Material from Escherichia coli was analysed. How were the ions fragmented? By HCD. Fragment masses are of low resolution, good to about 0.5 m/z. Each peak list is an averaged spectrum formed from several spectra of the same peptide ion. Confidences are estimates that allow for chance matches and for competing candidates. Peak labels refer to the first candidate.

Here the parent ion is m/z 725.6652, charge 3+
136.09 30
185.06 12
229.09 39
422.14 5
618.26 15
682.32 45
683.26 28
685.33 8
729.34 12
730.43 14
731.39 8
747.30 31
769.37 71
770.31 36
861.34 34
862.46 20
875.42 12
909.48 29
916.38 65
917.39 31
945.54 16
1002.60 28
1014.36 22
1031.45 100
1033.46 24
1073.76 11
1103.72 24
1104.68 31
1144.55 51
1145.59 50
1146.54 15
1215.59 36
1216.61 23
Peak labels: {"y5": 682.32, "y6 +S": 769.37, "y7 +F": 916.38, "y8 +D": 1031.45, "y10 +AL": 1215.59, "b5": 618.26, "b7 +EN": 861.34, "b6-H2O": 729.34, "b7-H2O^2+": 422.14, "b6 or b13^2+": 747.30, "y8-NH3 or b9-NH3": 1014.36, "y9 or b10": 1144.55, "immonium Y": 136.09, "y6 13C": 770.31, "b7 13C": 862.46, "y7 13C": 917.39, "y10 13C": 1216.61}
Best candidate: QFNPMENVALDFSYEQSR
Certainty: 0.99
Mods: none
Formula: C95H139N25O32S
Bond coverage: 7 of 17
Order not fixed by the main ion series: Q1-M5, E6-N7, A9-L10, Y14-R18